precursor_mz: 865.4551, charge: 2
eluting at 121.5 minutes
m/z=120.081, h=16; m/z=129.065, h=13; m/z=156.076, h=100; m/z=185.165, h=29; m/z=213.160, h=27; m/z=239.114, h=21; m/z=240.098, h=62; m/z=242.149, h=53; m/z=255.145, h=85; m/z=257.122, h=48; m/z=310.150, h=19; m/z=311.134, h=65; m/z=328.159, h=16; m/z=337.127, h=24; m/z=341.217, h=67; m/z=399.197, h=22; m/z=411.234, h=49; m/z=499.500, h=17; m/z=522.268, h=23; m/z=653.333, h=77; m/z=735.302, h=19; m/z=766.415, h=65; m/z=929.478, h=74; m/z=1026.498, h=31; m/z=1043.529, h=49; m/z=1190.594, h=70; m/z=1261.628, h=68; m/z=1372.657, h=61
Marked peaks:
| m/z | ion |
|---|---|
| 156.076 | y_1 |
| 255.145 | y_2 |
| 411.234 | y_4 |
| 653.333 | y_6 |
| 766.415 | y_7 |
| 929.478 | y_8 |
| 1043.529 | y_9 |
| 522.268 | y_9++ |
| 1190.594 | y_10 |
| 1261.628 | y_11 |
| 213.160 | b_2 |
| 341.217 | b_3 |
| 1026.498 | y_9-NH3 |
| 1372.657 | y_12-NH3 |
| 185.165 | a_2 |
| 242.149 | internal-LQ |
| 257.122 | internal-QQ |
| 328.159 | internal-QQA |
| 399.197 | internal-NQGV |
| 120.081 | immonium F |
Shortlist:
  VLQQAFNYLNQGVVH (very high, 99%)
Mods: none | Formula: C79H120N22O22 | Error: +0.5 ppm | Measured neutral mass: 1728.896 Da

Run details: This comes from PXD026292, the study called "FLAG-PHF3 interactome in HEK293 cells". The sample under study is from Homo sapiens. Recorded for this sample: strain: HEK293T; material: cells (anti-FLAG immunoprecipitate); treatment: empty vector control; time: 48 h after transfection; extract: glycine eluate, trypsin digest. Digestion enzyme: trypsin. Mass spectrometer: Q Exactive. Fragmentation method: HCD.